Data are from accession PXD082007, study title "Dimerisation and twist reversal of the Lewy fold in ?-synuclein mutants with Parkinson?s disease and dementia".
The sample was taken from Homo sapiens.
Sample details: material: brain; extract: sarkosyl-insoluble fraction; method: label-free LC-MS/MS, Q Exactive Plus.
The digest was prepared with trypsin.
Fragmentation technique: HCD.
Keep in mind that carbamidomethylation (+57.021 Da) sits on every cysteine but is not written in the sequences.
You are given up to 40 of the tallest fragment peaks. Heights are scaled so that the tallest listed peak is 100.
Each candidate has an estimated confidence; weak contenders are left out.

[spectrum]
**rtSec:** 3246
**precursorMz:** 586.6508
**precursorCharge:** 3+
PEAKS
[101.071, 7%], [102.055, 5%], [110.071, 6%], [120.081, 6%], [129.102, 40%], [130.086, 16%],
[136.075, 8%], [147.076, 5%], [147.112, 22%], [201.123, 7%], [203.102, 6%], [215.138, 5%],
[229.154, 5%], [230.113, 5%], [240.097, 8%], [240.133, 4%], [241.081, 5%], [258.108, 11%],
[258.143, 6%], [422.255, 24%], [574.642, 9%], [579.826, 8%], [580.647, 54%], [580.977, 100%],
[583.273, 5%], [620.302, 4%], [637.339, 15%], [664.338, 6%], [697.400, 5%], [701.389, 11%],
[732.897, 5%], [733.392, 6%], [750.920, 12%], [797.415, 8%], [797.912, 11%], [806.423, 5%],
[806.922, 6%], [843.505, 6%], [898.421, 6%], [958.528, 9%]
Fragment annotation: 580.977 is prec-NH3^3, 580.647 is prec-H2O^3, 129.102 is y1-H2O, 422.255 is y7^2, 147.112 is y1, 130.086 is y1-NH3, 637.339 is y11^2, 750.920 is y13^2, 701.389 is y12^2, 797.912 is b14-NH3^2, 258.108 is b2, 958.528 is y8, 797.415 is b14-H2O^2, 240.097 is b2-H2O, 579.826 is y10^2, 101.071 is a1, 201.123 is TV internal, 843.505 is y7, 258.143 is y2-H2O, 806.922 is y14-NH3^2, 898.421 is b8-NH3, 733.392 is b13-H2O^2 M+1, 583.273 is b5-NH3, 241.081 is b2-NH3, 230.113 is a2, 102.055 is E immonium, 806.423 is b14^2, 732.897 is b13-H2O^2, 620.302 is b11-NH3^2
Top hit: QEVKDTVDGQRILEK
Confidence in the match: firm
Chemical formula: C74H128N22O27 | Precursor mass error: -0.8 ppm | Bonds covered: 7 of 14 | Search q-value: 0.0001 | Protein match: GRIP1-associated protein 1 (GRIPAP1, Q4V328) | Protein positions: 591-605 | Protein's organism: Homo sapiens | Precursor neutral mass: 1756.931 Da | Order not fixed by the main ion series: Q1-E2, T6-V7, G9-E14